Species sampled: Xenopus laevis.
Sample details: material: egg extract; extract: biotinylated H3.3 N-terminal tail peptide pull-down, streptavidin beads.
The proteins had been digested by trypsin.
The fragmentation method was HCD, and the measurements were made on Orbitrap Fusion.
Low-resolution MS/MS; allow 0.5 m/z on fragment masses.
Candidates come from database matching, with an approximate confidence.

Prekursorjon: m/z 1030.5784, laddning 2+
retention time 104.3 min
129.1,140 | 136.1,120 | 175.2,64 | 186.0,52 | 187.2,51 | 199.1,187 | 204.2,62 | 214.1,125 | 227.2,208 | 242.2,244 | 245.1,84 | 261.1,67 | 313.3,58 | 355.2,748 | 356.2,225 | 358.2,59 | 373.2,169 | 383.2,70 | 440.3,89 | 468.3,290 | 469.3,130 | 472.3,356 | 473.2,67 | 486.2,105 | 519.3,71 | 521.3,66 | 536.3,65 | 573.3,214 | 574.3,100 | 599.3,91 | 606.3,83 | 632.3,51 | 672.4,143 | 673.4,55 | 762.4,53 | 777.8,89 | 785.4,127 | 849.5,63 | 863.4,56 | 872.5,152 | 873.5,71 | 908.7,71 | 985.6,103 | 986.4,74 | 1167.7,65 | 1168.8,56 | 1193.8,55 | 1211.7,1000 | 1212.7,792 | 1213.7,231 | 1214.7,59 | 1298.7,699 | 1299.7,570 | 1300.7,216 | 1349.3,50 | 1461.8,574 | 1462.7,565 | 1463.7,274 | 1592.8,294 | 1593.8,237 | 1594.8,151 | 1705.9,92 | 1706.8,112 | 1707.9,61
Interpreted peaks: 175.2: y1 +R; 472.3: y4 +PSL; 573.3: y5 +T; 672.4: y6 +V; 785.4: y7 +I; 872.5: y8 +S; 985.6: y9 +L; 1211.7: y11 +PE; 606.3: y11^2+; 1298.7: y12 +S; 1461.8: y13 +Y; 1592.8: y14 +M; 1705.9: y15 +L; 227.2: b2 +LI; 355.2: b3 +Q; 468.3: b4 +L; 599.3: b5 +M; 762.4: b6 +Y; 849.5: b7 +S; 358.2: y3-17; 1193.8: y11-18; 199.1: a2; 440.3: a4; 136.1: imm(Y); 356.2: b3 isotope; 473.2: y4 isotope; 574.3: y5 isotope; 673.4: y6 isotope; 873.5: y8 isotope; 986.4: y9 isotope; 1212.7: y11 isotope; 1299.7: y12 isotope; 1462.7: y13 isotope; 1593.8: y14 isotope; 1706.8: y15 isotope
Rank 1: LIQLMYSPELSIVTPSLR (prob. 0.99)
Modifications: none
Theoretical neutral mass: 2059.1387 Da
Precursor error: +1.7 ppm
Matched intensity: 74%
Cleavages seen: 13 of 17
Stretches of unproven order: P8-E9, P15-L17